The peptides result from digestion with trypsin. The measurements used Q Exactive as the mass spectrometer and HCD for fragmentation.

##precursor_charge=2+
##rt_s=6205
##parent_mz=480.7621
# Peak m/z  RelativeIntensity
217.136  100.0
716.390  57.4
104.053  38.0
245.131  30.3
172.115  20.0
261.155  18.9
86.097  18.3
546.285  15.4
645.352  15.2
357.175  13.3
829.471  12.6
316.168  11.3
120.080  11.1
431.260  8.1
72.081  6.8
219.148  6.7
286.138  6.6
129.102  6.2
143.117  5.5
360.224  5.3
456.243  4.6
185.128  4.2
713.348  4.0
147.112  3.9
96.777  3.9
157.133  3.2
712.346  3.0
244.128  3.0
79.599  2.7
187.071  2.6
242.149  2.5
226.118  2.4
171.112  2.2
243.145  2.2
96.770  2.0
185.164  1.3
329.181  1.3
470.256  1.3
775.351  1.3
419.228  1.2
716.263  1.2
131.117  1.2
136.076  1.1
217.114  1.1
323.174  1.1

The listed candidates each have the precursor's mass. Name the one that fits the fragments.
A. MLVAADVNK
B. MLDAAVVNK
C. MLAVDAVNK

MLAVDAVNK, option C. Totals of matched b and y ions: 7 for A, 6 for B and 10 for C.

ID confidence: firm, 99%
Fragment annotation:
mz,ion
147.112,y1 +K
261.155,y2 +N
360.224,y3 +V
431.260,y4 +A
546.285,y5 +D
645.352,y6 +V
716.390,y7 +A
829.471,y8 +L
245.131,b2 +ML
316.168,b3 +A
129.102,y1-H2O
243.145,y2-H2O
244.128,y2-NH3
217.136,a2
143.117,AV-CO internal
157.133,LA-CO internal
171.112,AV internal
185.128,LA internal
187.071,DA internal
286.138,AVD internal
357.175,AVDA internal
72.081,immonium V
86.097,immonium L/I
104.053,immonium M